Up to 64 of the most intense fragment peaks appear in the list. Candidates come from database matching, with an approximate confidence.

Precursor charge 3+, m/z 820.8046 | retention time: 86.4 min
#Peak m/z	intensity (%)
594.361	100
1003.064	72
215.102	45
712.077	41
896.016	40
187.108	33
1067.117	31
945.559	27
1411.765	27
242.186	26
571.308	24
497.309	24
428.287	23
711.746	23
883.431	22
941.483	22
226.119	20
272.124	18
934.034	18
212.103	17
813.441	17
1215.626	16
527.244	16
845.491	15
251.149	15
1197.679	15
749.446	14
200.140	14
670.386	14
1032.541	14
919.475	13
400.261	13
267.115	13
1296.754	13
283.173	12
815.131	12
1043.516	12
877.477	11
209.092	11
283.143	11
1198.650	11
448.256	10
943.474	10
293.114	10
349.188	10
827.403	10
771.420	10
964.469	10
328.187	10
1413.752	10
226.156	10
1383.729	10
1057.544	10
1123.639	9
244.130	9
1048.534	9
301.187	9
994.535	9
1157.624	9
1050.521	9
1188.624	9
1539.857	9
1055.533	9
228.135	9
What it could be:
- DVLKDVTTNAVLAWRAIPPPGVK - 99%
Elemental formula: C113H186N30O31
Monoisotopic mass: 2459.3900 Da
Bonds covered: 11 of 22
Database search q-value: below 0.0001
Annotation: [(187.108, "a2"), (215.102, "b2"), (242.186, "internal LK"), (244.130, "internal KD"), (328.187, "b3"), (349.188, "internal PPPG"), (400.261, "y4"), (448.256, "internal PPPGV"), (497.309, "y5"), (571.308, "b5"), (594.361, "y6"), (670.386, "b6"), (711.746, "y20+++"), (712.077, "y20+++ 13C"), (771.420, "b7"), (815.131, "precursor-NH3+++"), (845.491, "y16++"), (877.477, "b16++"), (896.016, "y17++"), (934.034, "b17++"), (945.559, "y18++"), (994.535, "y19-NH3++"), (1003.064, "y19++"), (1057.544, "b10"), (1067.117, "y20++"), (1123.639, "y21++")]

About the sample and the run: Species of origin: Mus musculus. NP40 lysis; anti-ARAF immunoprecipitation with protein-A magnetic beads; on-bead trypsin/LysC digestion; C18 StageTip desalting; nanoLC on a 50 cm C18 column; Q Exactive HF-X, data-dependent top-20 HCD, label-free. Sample details: strain: NRAS-mutated mouse melanoma cells; material: cultured melanoma cells; medium: HAM F-12 with 10% fetal bovine serum; extract: anti-ARAF immunoprecipitation, on-bead tryptic digest. The sample was digested using trypsin. Setup: Q Exactive HF-X, HCD.